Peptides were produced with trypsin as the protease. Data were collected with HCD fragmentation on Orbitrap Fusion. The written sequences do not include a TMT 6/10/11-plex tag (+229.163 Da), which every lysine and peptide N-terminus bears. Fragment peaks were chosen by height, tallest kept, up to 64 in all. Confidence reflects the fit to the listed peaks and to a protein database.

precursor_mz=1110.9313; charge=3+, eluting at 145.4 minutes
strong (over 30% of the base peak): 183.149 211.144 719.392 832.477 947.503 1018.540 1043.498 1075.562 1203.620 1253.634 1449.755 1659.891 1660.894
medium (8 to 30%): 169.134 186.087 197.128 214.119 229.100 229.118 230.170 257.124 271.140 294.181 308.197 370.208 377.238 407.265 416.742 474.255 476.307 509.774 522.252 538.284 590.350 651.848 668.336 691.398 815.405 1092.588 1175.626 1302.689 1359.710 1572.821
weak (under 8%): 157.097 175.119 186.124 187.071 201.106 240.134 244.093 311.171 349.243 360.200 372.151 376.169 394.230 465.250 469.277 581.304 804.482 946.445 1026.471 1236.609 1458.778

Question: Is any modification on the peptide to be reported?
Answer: No, there is none to report.

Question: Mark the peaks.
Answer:
175.12  y1
581.30  y5
668.34  y6
815.41  y7
946.45  y8
1043.50  y9
522.25  y9²⁺
1253.63  y11
1449.76  y13
1659.89  y15
377.24  b1
476.31  b2
590.35  b3
719.39  b4
832.48  b5
947.50  b6
1018.54  b7
1075.56  b8
1203.62  b9
1302.69  b10
1359.71  b11
1458.78  b12
1572.82  b13
1026.47  y9-NH3
1236.61  y11-NH3
349.24  a1
691.40  a4
804.48  a5
1175.63  a9
157.10  internal VG
169.13  internal VP-CO
183.15  internal PI-CO
186.09  internal GQ
186.12  internal VN-CO
187.07  internal DA
197.13  internal VP
201.11  internal PM-CO
211.14  internal PI
214.12  internal VN
229.10  internal PM
229.12  internal ID
244.09  internal NE
257.12  internal AGQ
271.14  internal GVN
294.18  internal PVP
308.20  internal PIP
311.17  internal NVP
370.21  internal VGVN
372.15  internal DAGQ
376.17  internal PMF
407.27  internal VPIP
230.17  cleaved tag
1660.89  y15 isotope

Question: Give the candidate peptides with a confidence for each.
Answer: FVNEIDAGQVGVNVPIPVPLPMFSFTGTR - confident

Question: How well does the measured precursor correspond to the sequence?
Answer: The m/z calculates to 1110.9301, so the error is +1.1 ppm.

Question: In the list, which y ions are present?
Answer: y1, y5, y6, y7, y8, y9, y11, y13 and y15.

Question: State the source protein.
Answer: Probable methylmalonate-semialdehyde/malonate-semialdehyde dehydrogenase [acylating], mitochondrial (CG17896, Q7KW39), residues 446 to 474 (other genes whose proteins hold it: 2).